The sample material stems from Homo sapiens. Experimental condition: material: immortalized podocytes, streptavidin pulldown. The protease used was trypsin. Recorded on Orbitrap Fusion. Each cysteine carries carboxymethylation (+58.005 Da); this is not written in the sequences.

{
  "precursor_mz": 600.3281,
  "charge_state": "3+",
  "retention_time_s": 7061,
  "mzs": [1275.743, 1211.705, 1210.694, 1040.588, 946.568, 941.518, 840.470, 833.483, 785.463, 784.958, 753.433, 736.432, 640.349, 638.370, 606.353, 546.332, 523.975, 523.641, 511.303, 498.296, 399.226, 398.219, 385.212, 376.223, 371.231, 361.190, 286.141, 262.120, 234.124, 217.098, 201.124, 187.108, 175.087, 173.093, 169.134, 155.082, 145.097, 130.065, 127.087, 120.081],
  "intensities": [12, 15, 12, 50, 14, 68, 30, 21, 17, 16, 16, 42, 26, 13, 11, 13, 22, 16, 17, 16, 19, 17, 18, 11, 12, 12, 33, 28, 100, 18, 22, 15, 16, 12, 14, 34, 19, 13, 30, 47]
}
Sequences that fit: {"NFVDIGIVTSIEINHK": "99%"}
PTMs: none
Calculated mass: 1797.9625 Da
Intensity explained: 58%
Cleavages seen: 10 of 15
Observed mass: 1797.962 Da
Labelled peaks:
* 120.081 = imm F
* 201.124 = int VT
* 234.124 = a2
* 262.120 = b2
* 286.141 = int DIG
* 361.190 = b3
* 371.231 = int GIVT
* 385.212 = int VDIG
* 398.219 = y3
* 399.226 = int DIGI
* 511.303 = y4
* 640.349 = y5
* 753.433 = y6
* 840.470 = y7
* 941.518 = y8
* 1040.588 = y9
* 1210.694 = y11
* 1211.705 = y11+i